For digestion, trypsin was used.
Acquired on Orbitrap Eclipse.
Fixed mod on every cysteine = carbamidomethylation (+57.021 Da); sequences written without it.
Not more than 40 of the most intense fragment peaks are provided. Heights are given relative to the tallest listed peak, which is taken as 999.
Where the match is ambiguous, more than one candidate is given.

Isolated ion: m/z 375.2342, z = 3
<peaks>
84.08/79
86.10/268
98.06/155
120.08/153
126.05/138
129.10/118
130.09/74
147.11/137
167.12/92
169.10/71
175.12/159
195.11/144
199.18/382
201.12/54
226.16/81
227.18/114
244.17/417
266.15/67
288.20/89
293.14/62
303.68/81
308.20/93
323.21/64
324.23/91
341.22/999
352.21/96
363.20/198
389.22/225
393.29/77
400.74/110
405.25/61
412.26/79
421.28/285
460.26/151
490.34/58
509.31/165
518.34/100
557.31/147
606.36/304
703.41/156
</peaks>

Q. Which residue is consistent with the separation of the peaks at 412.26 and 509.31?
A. A residue mass of 97.05, that of proline (P), matches the observed gap of 97.05.

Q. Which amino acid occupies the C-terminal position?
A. Lysine, written K.

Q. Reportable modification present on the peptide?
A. Negative.

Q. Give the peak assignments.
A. [(84.08, "K-NH3 immonium"), (86.10, "L/I immonium"), (129.10, "y1-H2O"), (130.09, "y1-NH3"), (147.11, "y1"), (167.12, "internal PP-CO"), (169.10, "internal PA"), (195.11, "internal PP"), (199.18, "a2"), (226.16, "y2-H2O"), (227.18, "b2"), (244.17, "y2"), (266.15, "internal PPA"), (303.68, "y6++"), (308.20, "internal LPP"), (323.21, "y3-H2O"), (324.23, "b3"), (341.22, "y3"), (352.21, "y7++"), (363.20, "internal PPPA"), (389.22, "internal PPPP"), (393.29, "a4"), (400.74, "y8++"), (405.25, "internal LPPP"), (412.26, "y4"), (421.28, "b4"), (460.26, "internal PPPPA"), (490.34, "a5"), (509.31, "y5"), (518.34, "b5"), (557.31, "internal PPPPPA"), (606.36, "y6"), (703.41, "y7")]

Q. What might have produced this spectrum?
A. LLPPPPPAPPK (confidence 0.99)

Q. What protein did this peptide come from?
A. Translocon at the outer membrane of chloroplasts 64 (TOC64, Q9MUK5, Pisum sativum), residues 46 to 56; it is shared, with other genes numbering 1.

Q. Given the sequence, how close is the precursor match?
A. From the calculated m/z, 375.2340, an error of +0.6 ppm follows.